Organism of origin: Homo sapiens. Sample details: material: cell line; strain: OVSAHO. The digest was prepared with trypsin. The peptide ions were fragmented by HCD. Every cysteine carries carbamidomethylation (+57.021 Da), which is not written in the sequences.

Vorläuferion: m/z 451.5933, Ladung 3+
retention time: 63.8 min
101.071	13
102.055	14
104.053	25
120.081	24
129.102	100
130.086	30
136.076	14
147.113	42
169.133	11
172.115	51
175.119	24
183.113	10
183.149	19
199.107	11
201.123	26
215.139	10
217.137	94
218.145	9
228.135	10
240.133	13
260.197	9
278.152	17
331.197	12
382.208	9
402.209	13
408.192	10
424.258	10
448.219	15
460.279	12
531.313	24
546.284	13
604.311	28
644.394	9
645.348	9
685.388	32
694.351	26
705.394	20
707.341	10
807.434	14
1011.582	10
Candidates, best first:
* MIPPTKPEIQAK [90%]
Modified residues: none | Explained intensity: 47% | Cleavages seen: 3 of 11 | From protein: SURP and G-patch domain-containing protein 2 (SUGP2, Q8IX01) | Location: 558-569 | Measured neutral mass: 1351.758 Da | Residues the ladder does not order: M1-P3, P4-K6, P7-A11
Peak labels: immonium Q 101.071; immonium E 102.055; immonium M 104.053; y1-H2O+ 129.102; y1-NH3+ 130.086; y1+ 147.113; y2-NH3+ 201.123; a2+ 217.137; PPTK internal 424.258; y6+ 685.388; y9+ 1011.582